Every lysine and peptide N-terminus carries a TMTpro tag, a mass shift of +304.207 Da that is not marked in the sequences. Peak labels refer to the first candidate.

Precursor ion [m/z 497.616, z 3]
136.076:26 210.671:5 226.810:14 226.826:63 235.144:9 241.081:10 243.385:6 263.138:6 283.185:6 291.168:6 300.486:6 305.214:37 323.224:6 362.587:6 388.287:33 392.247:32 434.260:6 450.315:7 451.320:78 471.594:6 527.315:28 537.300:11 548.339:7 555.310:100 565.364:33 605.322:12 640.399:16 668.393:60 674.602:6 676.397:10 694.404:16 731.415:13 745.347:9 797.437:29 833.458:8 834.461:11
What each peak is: y1 +K (451.320); y2 +N (565.364); y2²⁺ (283.185); y3 +E (694.404); b1 +S (392.247); b2 +Y (555.310); b3 +L (668.393); b4 +E (797.437); y2-NH3 (548.339); y3-H2O (676.397); b2-H2O (537.300); a2 (527.315); a3 (640.399); imm Y (136.076); whole tag (305.214)
Suggested sequence: SYLEENK (firm, 98%)
Modified residues: only the fixed ones; Molecular formula: C54[13C]14H109N11[15N]4O21; Calculated monoisotopic mass: 1489.8274 Da; Cleavages seen: 6 of 6; Source protein: Hydroxymethylbilane synthase (hemC, Q6MHU0); Protein's organism: Bdellovibrio bacteriovorus; Neutral mass: 1489.826 Da; Stretches of unproven order: none

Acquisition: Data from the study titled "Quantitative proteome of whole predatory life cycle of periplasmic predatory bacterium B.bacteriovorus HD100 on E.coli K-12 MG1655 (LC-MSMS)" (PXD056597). Organism(s): Bdellovibrio bacteriovorus HD100. Sample conditions: strain: HD100 and K-12 MG1655; material: cell pellet; genotype: wild type; medium: Ca/HEPES buffer. enzyme=trypsin. Instrument for these spectra: Orbitrap Fusion Lumos.